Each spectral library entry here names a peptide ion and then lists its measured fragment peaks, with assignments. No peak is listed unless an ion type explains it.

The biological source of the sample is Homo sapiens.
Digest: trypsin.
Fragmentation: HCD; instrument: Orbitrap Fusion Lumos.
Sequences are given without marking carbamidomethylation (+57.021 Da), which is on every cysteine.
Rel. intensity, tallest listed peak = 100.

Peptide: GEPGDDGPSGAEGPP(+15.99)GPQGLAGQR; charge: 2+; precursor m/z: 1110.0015
[127.087,2.0] int. PG-CO
[155.082,4.0] int. PG
[175.119,15.1] y1
[187.072,2.5] b2
[224.103,2.3] int. GPS-H2O
[242.113,3.2] int. GPS
[270.108,21.4] int. PGD
[303.177,3.9] y2
[313.151,3.9] int. PSGA
[360.199,25.4] y3
[385.136,31.3] int. PGDD
[431.236,30.0] y4
[438.163,2.0] b5-H2O
[442.157,7.0] int. PGDDG
[442.194,4.5] int. PSGAE
[493.242,2.1] int. PP(+15.99)GPQ
[499.216,5.8] int. PSGAEG
[544.320,7.0] y5
[550.264,2.0] int. PP(+15.99)GPQG
[553.188,3.2] b6-H2O
[600.226,1.8] a7
[601.342,22.4] y6
[610.210,1.9] b7-H2O
[628.219,3.0] b7
[729.399,3.6] y7
[794.297,2.1] b9-H2O
[796.393,6.2] y17++
[812.305,2.2] b9
[815.903,2.0] y18-H2O++
[816.400,2.4] y18-NH3++
[824.906,8.9] y18++
[826.453,20.3] y8
[883.475,16.5] y9
[922.354,8.6] b11-H2O
[940.364,12.5] b11
[979.500,3.0] y10-NH3
[996.522,41.9] y10
[1007.964,8.7] y22-H2O++
[1008.466,14.1] y22-NH3++
[1016.970,39.1] y22++
[1051.397,3.3] b12-H2O
[1069.403,3.1] b12
[1076.553,7.4] y11-NH3
[1093.575,85.4] y11
[1126.429,2.9] b13
[1133.574,7.4] y12-NH3
[1150.597,100.0] y12
[1261.628,5.6] y13-H2O
[1279.640,36.9] y13
[1350.678,15.8] y14
[1407.699,21.2] y15
[1494.729,6.3] y16
[1591.785,11.2] y17
[1648.802,11.4] y18
[1763.825,3.1] y19
Posterior probability: 0.90

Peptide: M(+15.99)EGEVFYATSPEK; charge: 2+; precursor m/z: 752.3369
[120.081,15.6] immonium F
[129.102,8.8] y1-H2O
[130.087,6.3] y1-NH3
[147.113,14.6] y1
[159.077,10.2] int. EG-CO
[167.082,9.0] int. SP-H2O
[185.092,23.3] int. SP
[187.072,11.3] int. EG
[213.087,10.2] b2-CH4SO
[227.103,17.0] int. PE
[249.090,39.5] a2
[258.145,9.9] y2-H2O
[259.075,21.8] b2-H2O
[268.129,12.0] int. GEV-H2O
[270.108,11.3] b3-CH4SO
[276.156,7.8] y2
[277.085,54.7] b2
[283.143,6.1] int. FY-CO
[286.140,11.4] int. GEV
[311.139,6.7] int. FY
[334.107,24.7] b3
[355.198,7.9] y3-H2O
[373.208,100.0] y3
[399.155,8.5] b4-CH4SO
[435.155,11.2] a4
[442.232,6.0] y4-H2O
[460.241,47.3] y4
[463.150,33.9] b4
[483.221,18.8] int. FYAT
[561.289,29.8] y5
[632.325,44.1] y6
[795.389,52.1] y7
[942.458,73.5] y8
[1041.526,34.0] y9
[1170.570,12.3] y10
[1227.591,38.1] y11
Posterior probability: 0.99

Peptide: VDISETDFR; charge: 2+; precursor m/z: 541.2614
[120.081,5.6] immonium F
[158.092,3.4] y1-NH3
[175.119,20.3] y1
[187.108,14.9] a2
[215.103,23.8] b2
[322.187,52.4] y2
[437.215,4.1] y3
[538.263,15.1] y4
[667.305,25.1] y5
[736.326,5.7] y6-H2O
[754.338,100.0] y6
[867.421,40.8] y7
[982.449,32.8] y8
Posterior probability: 0.99

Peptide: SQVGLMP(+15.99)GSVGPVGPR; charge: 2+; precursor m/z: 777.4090
[127.087,2.7] int. GP-CO
[143.082,2.2] int. P(+15.99)G-CO
[155.082,5.5] int. GP
[171.076,8.4] int. P(+15.99)G
[175.119,5.7] y1
[188.103,1.8] a2
[216.098,23.5] b2
[270.181,5.8] int. VGL
[297.155,2.5] b3-H2O
[311.171,2.9] int. GPVG
[315.166,4.3] b3
[329.196,3.0] y3
[353.218,2.0] int. VGPV
[354.177,5.9] b4-H2O
[355.161,3.4] b4-NH3
[357.177,2.3] int. P(+15.99)GSV
[372.188,4.9] b4
[411.235,1.9] y4-NH3
[428.262,6.9] y4
[457.276,4.1] a5
[467.262,3.5] b5-H2O
[468.244,2.7] b5-NH3
[469.756,3.6] y10++
[485.273,4.8] b5
[525.315,2.0] y5
[582.335,7.2] y6
[598.301,2.1] b6-H2O
[616.312,1.8] b6
[681.406,2.9] y7
[825.458,5.2] y9
[921.479,2.8] y10-NH3
[938.506,100.0] y10
[1051.535,5.3] y11-H2O
[1069.546,28.2] y11
[1182.630,5.6] y12
[1239.652,21.8] y13
[1338.721,7.1] y14
Posterior probability: 0.99

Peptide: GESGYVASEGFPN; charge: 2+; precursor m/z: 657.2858
[120.081,8.8] immonium F
[133.061,5.7] y1
[136.076,11.9] immonium Y
[159.076,3.9] a2
[187.071,6.0] b2
[212.103,4.2] y2-H2O
[213.087,10.5] y2-NH3
[230.114,100.0] y2
[256.095,1.6] b3-H2O
[308.124,6.0] int. SGY
[313.114,2.1] b4-H2O
[377.183,3.0] y3
[407.191,2.2] int. SGYV
[421.174,1.9] int. SEGF
[466.193,3.3] a5
[476.178,2.0] b5-H2O
[494.188,2.8] b5
[565.266,2.5] a6
[575.246,2.2] b6-H2O
[593.259,2.2] b6
Posterior probability: 0.99